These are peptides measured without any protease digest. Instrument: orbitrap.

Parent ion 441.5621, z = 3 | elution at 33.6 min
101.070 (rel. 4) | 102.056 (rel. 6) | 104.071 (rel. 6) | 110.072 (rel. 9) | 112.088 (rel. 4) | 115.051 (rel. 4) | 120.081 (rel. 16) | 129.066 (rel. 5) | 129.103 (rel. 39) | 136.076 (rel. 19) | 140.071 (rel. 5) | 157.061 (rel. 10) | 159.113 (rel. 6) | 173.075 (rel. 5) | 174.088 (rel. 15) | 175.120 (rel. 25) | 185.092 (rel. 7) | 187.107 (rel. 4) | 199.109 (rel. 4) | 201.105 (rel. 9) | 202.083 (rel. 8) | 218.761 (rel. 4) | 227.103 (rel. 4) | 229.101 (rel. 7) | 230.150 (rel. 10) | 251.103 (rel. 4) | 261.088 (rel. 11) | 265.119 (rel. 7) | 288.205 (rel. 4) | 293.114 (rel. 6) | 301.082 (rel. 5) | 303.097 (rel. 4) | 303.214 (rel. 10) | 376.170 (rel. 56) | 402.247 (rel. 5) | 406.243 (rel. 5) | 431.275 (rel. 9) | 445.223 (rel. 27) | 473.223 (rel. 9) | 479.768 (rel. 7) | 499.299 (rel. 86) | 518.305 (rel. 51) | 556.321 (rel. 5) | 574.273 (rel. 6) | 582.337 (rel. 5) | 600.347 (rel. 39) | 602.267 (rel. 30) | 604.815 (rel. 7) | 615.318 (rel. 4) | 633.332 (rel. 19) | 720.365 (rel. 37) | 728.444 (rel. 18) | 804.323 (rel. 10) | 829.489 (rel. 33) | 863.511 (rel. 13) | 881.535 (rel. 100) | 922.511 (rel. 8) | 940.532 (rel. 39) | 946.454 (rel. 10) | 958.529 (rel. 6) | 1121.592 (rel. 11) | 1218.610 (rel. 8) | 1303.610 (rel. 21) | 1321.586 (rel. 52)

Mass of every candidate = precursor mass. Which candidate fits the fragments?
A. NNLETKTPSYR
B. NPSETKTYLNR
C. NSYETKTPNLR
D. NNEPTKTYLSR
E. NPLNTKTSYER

Pick C, NSYETKTPNLR.

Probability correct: 99%
Fragment assignments:
mz,ion
175.120,y1
288.205,y2
402.247,y3
499.299,y4
600.347,y5
728.444,y6
829.489,y7
958.529,y8
479.768,y8^2+
1121.592,y9
604.815,y10^2+
202.083,b2
582.337,y5-H2O
406.243,y7-H2O^2+
940.532,y8-H2O
174.088,a2
102.056,immonium E
112.088,immonium R-NH3
136.076,immonium Y